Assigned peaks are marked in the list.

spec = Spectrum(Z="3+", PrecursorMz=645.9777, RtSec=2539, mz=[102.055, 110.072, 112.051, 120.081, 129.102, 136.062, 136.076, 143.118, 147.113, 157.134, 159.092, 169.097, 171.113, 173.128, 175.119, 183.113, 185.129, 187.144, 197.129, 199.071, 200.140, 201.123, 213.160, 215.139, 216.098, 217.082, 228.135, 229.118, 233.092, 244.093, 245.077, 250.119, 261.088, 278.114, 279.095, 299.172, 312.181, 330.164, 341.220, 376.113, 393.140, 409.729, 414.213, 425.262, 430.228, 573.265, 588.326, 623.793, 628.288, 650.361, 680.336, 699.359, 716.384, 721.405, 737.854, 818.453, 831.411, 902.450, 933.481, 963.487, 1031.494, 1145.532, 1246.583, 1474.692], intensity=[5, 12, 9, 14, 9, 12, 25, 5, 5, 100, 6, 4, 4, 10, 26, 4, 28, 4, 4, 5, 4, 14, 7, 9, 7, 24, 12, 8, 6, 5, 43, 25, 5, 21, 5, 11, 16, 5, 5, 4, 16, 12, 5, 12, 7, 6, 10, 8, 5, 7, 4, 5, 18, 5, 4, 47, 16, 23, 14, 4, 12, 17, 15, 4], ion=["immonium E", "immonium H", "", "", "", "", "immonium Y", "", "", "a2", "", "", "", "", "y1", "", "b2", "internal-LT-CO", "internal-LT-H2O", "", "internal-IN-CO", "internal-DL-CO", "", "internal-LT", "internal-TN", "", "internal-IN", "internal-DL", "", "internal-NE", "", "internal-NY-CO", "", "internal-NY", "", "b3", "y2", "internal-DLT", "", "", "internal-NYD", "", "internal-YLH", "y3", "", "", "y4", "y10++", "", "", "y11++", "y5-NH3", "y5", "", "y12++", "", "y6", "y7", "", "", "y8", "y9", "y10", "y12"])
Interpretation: AINYDLTNEADQYLHR, probability 99%
PTMs: none; Calculated monoisotopic mass: 1934.9123 Da; Precursor error: -0.5 ppm; Bonds covered: 14 of 15; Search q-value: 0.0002

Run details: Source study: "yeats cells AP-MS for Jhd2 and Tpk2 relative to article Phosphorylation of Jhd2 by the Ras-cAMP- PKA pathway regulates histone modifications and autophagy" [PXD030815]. The specimen is from Saccharomyces cerevisiae. Experimental condition: material: affinity-purified protein complexes from cell lysate; medium: YPD rich medium; time: grown to OD600 1.0; extract: anti-FLAG or IgG bead affinity purification, on-bead trypsin digest. The protease used was trypsin. Peptides were fragmented with HCD and the spectra were recorded on Q Exactive HF.